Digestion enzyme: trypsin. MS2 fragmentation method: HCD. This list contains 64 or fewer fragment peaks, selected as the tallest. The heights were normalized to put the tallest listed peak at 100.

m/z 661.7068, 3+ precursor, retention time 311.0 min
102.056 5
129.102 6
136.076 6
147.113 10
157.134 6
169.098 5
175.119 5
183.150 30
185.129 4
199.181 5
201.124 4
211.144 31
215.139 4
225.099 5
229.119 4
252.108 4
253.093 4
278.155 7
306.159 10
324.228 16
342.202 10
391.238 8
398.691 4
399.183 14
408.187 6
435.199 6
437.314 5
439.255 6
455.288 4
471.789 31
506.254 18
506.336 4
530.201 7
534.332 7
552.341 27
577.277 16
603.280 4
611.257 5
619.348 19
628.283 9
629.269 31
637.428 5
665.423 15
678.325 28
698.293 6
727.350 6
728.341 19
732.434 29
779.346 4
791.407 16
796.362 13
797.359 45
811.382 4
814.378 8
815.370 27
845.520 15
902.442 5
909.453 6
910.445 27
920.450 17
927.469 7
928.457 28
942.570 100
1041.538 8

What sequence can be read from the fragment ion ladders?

For the precursor at m/z 661.7068 in charge state 3+, the neutral mass is 1982.099 Da.

We read the y series from the C-terminus, starting from water plus a proton (19.018):
y1 147.113: +128.095 = K
y2 278.155: +131.042 = M
y3 391.238: +113.083 = L/I
y5 619.348: +228.110 = a gap, perhaps D + L/I, or E + V, or M + P
y6 732.434: +113.086 = L/I
y7 845.520: +113.086 = L/I
y8 942.570: +97.050 = P
Mass difference, last y ion to MH+: 1040.54 = an open gap

The b series goes from the N-terminus, and its starting value is a proton (1.007):
b2 253.093: +252.086 = a gap, perhaps D + H
b ion 530.201: +277.108 = a gap, perhaps N + Y
b ion 629.269: +99.068 = V
b ion 728.341: +99.072 = V
b ion 815.370: +87.029 = S
b ion 928.457: +113.087 = L/I
b ion 1041.538: +113.081 = L/I

Combined: <gap 252.086><gap 277.108>VVSLLPLL<gap 228.110>LMK. These steps give only the mass of each gap. Leu and Ile weigh the same, so both are written L.

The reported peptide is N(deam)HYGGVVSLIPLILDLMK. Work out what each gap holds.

Gap 252.086 -> N(deam)H (252.086)
Gap 277.108 -> YGG (277.106)
Gap 228.110 -> LD (228.111)
Its calculated mass is 1982.091 Da, and the precursor gives 1982.099.

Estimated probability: 0.99
Peaks accounted for:
* 942.57 = y8
* 797.36 = b8-H2O
* 211.14 = IP internal
* 629.27 = b6
* 471.79 = y8^2
* 183.15 = IP-CO internal
* 732.43 = y6
* 928.46 = b9
* 910.45 = b9-H2O
* 815.37 = b8
* 552.34 = PLILD internal
* 728.34 = b7
* 619.35 = y5
* 324.23 = LIP internal
* 665.42 = PLILDL internal
* 845.52 = y7
* 399.18 = b8-H2O^2
* 147.11 = y1
* 342.20 = ILD internal
* 391.24 = y3
* 1041.54 = b10
* 278.16 = y2
* 530.20 = b5
* 136.08 = imm(Y)
* 129.10 = y1-H2O
* 408.19 = b8^2
* 437.31 = LIPL internal
* 225.10 = a2
* 611.26 = b6-H2O
* 455.29 = LILD internal
* 253.09 = b2
* 201.12 = SL internal
* 229.12 = LD internal